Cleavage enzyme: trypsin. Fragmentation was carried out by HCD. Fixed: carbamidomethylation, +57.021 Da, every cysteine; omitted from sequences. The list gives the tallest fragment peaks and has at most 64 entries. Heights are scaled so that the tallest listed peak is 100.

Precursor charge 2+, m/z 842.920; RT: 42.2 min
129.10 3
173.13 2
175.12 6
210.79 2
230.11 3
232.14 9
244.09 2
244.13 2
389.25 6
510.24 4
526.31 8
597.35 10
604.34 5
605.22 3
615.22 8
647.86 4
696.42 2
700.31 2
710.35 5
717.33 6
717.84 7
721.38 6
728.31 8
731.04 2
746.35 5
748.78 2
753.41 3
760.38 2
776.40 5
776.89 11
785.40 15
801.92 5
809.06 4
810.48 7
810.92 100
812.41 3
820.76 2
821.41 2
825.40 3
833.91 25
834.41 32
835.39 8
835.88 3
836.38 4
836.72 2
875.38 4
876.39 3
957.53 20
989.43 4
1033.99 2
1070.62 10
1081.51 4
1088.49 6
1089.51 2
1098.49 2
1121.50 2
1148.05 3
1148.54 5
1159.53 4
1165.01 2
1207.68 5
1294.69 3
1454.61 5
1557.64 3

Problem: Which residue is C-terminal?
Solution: Residue: arginine (R).

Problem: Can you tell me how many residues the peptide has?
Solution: The peptide has 14 residues.

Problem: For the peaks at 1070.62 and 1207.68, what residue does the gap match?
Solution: The spacing comes out at 137.06. That corresponds to histidine (H), residue mass 137.06.

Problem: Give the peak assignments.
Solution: precursor-CH4SO^2 at 810.92 | precursor-NH3^2 at 834.41 | precursor-H2O^2 at 833.91 | y8 at 957.53 | y13^2 at 785.40 | y13-NH3^2 at 776.89 | y5 at 597.35 | y9 at 1070.62 | b6 at 728.31 | y4 at 526.31 | b5 at 615.22 | y1 at 175.12 | y12^2 at 721.38 | b9 at 1088.49 | y3 at 389.25 | y10^2 at 604.34 | y13-H2O^2 at 776.40 | y10 at 1207.68 | y11^2 at 647.86 | b10 at 1159.53 | b7 at 875.38 | b8 at 989.43 | y13-CH4SO^2 at 753.41 | b2 at 244.09 | y6 at 696.42 | a6 at 700.31

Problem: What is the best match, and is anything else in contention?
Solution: DQM[+15.9949]SHLFNVAHTLR
Reliability: confident, 99%
Next best: n/a

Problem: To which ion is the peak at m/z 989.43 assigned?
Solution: Peak at m/z 989.43, assigned b8: the first 8 residues (DQMSHLFN), charge 1+.

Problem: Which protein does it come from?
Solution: Multifunctional protein CAD (CAD, P27708), residues 1935 to 1948.

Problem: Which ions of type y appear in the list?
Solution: y1, y3, y4, y5, y6, y8, y9, y10, y11, y12 and y13.